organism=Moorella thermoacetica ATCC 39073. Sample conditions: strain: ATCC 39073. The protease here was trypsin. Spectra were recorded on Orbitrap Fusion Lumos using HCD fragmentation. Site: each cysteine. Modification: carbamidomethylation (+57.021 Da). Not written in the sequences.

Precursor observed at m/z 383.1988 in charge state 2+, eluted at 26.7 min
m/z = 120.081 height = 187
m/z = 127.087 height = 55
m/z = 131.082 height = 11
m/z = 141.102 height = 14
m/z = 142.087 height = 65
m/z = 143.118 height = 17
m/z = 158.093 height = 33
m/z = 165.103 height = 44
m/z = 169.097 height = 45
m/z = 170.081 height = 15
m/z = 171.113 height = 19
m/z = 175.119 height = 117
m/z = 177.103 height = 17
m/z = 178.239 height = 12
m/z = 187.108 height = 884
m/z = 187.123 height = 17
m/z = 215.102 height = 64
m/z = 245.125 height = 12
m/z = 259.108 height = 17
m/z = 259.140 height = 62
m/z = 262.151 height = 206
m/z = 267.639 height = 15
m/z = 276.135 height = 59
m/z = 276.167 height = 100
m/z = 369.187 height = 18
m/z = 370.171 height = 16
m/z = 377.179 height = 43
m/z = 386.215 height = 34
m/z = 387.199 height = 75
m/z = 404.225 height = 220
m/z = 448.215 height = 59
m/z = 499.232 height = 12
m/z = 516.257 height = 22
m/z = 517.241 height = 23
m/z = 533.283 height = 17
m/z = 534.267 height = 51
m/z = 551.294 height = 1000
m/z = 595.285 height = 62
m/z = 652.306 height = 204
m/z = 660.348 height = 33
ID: LGFADSR
How sure: near certain, 99%
Modifications: none
Elemental formula: C33H52N10O11
Monoisotopic mass: 764.3817 Da
Mass error: +1.8 ppm
Backbone bonds with an ion: 6 of 6
Precursor neutral mass: 764.383 Da
Order not fixed by the main ion series: none
What each peak is: {"262.151": "y(2)", "652.306": "y(6)", "120.081": "immonium F", "175.119": "y(1)", "595.285": "y(5)", "448.215": "y(4)", "276.135": "int. GFA", "377.179": "y(3)", "158.093": "y(1)-NH3", "171.113": "b(2)", "143.118": "a(2)", "245.125": "y(2)-NH3"}